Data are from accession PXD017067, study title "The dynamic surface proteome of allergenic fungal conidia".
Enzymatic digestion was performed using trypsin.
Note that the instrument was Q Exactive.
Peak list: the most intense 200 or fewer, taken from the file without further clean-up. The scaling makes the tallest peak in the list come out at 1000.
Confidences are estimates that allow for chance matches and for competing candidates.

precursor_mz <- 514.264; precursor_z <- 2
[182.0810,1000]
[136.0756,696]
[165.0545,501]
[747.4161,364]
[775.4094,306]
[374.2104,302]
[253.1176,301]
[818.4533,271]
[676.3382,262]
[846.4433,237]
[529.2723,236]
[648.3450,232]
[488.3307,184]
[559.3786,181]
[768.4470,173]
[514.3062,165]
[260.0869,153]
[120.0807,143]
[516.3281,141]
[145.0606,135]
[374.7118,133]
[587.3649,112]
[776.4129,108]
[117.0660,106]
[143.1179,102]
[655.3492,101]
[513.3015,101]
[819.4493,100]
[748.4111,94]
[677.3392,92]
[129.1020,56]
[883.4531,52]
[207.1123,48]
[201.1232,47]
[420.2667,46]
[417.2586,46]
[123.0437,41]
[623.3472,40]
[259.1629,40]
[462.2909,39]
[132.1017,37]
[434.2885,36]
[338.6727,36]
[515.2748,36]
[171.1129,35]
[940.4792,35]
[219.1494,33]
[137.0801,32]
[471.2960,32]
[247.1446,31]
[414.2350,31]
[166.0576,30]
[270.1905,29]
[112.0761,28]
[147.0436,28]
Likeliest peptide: SGDIRFVAY
Posterior probability: 99%
Alternative assignments: n/a
Chemical formula: C47H70N12O14
Monoisotopic mass: 1026.5134 Da
Cleavages seen: 8 of 8
Precursor neutral mass: 1026.513 Da
Annotated peaks: 182.0810 y1+, 253.1176 y2+, 655.3492 y5+, 768.4470 y6+, 883.4531 y7+, 940.4792 y8+, 145.0606 b2+, 260.0869 b3+, 529.2723 b5+, 676.3382 b6+, 338.6727 b6++, 775.4094 b7+, 846.4433 b8+, 117.0660 a2+, 648.3450 a6+, 747.4161 a7+, 818.4533 a8+, 143.1179 internal VA-CO, 171.1129 internal VA, 219.1494 internal FV-CO, 247.1446 internal FV, 270.1905 internal IR, 417.2586 internal IRF, 516.3281 internal IRFV, 120.0807 imm. F, 136.0756 imm. Y, 137.0801 imm. Y isotope, 677.3392 b6+ isotope, 776.4129 b7+ isotope, 819.4493 a8+ isotope